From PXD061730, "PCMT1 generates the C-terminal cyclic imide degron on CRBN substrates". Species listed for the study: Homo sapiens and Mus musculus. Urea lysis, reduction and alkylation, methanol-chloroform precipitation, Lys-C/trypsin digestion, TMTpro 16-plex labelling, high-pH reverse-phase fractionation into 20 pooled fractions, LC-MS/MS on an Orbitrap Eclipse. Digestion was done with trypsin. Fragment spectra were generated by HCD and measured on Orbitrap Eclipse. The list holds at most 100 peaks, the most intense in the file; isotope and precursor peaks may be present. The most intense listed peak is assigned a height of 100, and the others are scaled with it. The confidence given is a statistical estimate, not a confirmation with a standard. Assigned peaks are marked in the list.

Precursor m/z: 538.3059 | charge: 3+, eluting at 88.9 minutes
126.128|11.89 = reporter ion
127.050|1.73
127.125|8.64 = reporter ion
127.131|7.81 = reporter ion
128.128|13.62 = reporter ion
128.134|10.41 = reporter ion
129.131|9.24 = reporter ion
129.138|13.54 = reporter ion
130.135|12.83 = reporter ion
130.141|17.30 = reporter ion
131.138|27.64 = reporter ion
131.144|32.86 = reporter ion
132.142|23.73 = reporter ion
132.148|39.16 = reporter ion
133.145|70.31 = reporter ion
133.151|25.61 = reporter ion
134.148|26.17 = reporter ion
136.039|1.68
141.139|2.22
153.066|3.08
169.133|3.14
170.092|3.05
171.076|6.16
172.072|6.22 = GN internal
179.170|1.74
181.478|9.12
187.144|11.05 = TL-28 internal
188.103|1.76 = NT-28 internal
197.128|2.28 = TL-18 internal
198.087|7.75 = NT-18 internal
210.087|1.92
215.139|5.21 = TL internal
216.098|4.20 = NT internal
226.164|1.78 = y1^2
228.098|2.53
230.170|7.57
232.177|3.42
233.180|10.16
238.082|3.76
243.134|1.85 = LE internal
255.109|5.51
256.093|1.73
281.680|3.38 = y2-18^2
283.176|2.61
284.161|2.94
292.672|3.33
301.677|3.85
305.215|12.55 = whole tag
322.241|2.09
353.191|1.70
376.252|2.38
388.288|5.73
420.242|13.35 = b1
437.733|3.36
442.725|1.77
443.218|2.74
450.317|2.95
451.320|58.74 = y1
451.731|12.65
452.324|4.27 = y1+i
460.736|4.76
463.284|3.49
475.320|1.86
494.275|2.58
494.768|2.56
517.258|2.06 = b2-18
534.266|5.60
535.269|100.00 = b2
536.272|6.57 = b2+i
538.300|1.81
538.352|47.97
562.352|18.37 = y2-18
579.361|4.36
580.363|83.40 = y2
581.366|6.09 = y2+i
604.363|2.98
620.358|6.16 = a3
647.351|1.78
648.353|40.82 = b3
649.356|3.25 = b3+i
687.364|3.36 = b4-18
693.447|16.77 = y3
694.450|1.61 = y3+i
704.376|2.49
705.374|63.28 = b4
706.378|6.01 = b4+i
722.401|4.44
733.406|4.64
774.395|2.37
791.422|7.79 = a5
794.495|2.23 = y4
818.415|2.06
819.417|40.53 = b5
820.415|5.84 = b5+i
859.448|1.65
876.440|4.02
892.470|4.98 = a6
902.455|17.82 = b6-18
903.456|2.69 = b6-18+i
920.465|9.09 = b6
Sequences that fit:
1) (tmtpro)-DDLGNTLEK(tmtpro), 0.99
Mods: a TMTpro tag on the N-terminus and a TMTpro tag on K9 | Mass error: -0.4 ppm | Intensity explained: 81% | Backbone bonds with an ion: 8 of 8 | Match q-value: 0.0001 | Neutral mass: 1611.896 Da | Stretches of unproven order: none